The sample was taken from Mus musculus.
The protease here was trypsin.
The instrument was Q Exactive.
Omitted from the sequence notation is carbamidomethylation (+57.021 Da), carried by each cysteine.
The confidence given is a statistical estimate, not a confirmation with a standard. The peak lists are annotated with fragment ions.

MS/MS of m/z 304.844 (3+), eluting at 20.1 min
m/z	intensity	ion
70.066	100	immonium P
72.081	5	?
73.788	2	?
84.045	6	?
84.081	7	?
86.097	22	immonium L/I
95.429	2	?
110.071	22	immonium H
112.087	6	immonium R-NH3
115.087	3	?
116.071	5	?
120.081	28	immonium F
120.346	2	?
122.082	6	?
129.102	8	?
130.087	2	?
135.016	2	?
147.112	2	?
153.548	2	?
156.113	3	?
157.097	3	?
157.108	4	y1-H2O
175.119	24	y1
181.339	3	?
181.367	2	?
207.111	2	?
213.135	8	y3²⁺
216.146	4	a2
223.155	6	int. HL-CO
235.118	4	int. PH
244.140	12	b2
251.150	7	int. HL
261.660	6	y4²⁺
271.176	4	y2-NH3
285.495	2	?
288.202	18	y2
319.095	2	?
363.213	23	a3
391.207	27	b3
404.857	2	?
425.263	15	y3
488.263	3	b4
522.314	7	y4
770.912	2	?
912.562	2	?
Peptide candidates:
* RSFPHLR 95%
Formula: C41H65N15O9 | Protein match: Annexin A1 (Anxa1, P10107) | Measured neutral mass: 911.510 Da